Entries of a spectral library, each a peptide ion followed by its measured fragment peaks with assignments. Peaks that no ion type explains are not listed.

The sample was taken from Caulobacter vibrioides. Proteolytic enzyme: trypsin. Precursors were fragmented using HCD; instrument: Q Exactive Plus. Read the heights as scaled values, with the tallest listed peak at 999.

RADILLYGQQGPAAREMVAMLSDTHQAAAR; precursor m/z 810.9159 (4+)
mz:327.177 | abundance:376 | id:y6(2+)
mz:343.173 | abundance:158 | id:b3
mz:377.700 | abundance:152 | id:y7(2+)
mz:388.229 | abundance:465 | id:y4
mz:478.733 | abundance:165 | id:y9(2+)
mz:516.287 | abundance:666 | id:y5
mz:569.344 | abundance:144 | id:b5
mz:608.326 | abundance:167 | id:b11(2+)
mz:653.346 | abundance:173 | id:y6
mz:682.424 | abundance:496 | id:b6
mz:754.393 | abundance:333 | id:y7
mz:806.661 | abundance:521 | id:p-17(4+)
mz:806.908 | abundance:402 | id:p-17(4+) 13C
mz:845.485 | abundance:360 | id:b7
mz:869.419 | abundance:326 | id:y8
mz:956.457 | abundance:999 | id:y9
mz:985.519 | abundance:158 | id:b18(2+)
mz:1013.499 | abundance:203 | id:y19(2+)
mz:1021.040 | abundance:673 | id:b19(2+)
mz:1042.002 | abundance:194 | id:y20(2+)
mz:1086.555 | abundance:400 | id:b20(2+)
mz:1087.051 | abundance:719 | id:b20(2+) 13C
mz:1097.526 | abundance:141 | id:y21-17(2+)
mz:1244.125 | abundance:510 | id:b23(2+)
Posterior probability: 0.99

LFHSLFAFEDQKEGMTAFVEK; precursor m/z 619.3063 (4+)
mz:219.114 | abundance:344 | id:int(FA)
mz:225.099 | abundance:253 | id:int(HS)
mz:258.144 | abundance:436 | id:y2-18
mz:276.155 | abundance:488 | id:y2
mz:375.225 | abundance:283 | id:y3
mz:485.248 | abundance:397 | id:b4
mz:522.293 | abundance:468 | id:y4
mz:593.331 | abundance:315 | id:y5
mz:625.810 | abundance:343 | id:y11-17(2+)
mz:691.829 | abundance:345 | id:y12(2+)
mz:694.370 | abundance:262 | id:y6
mz:745.403 | abundance:284 | id:b6
mz:747.356 | abundance:999 | id:y13-18(2+)
mz:816.445 | abundance:416 | id:b7
mz:882.431 | abundance:650 | id:y8
mz:1011.477 | abundance:425 | id:y9
Posterior probability: 0.99

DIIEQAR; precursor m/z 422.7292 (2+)
mz:84.045 | abundance:29 | id:immonium E-18
mz:86.097 | abundance:999 | id:immonium L/I
mz:88.040 | abundance:22 | id:a1
mz:101.071 | abundance:26 | id:immonium Q
mz:102.056 | abundance:18 | id:immonium E
mz:158.092 | abundance:19 | id:y1-17
mz:175.119 | abundance:185 | id:y1
mz:201.123 | abundance:876 | id:a2
mz:229.117 | abundance:138 | id:b2
mz:243.133 | abundance:25 | id:int(IE)
mz:246.156 | abundance:68 | id:y2
mz:374.214 | abundance:121 | id:y3
mz:503.256 | abundance:333 | id:y4
mz:616.339 | abundance:378 | id:y5
Posterior probability: 0.98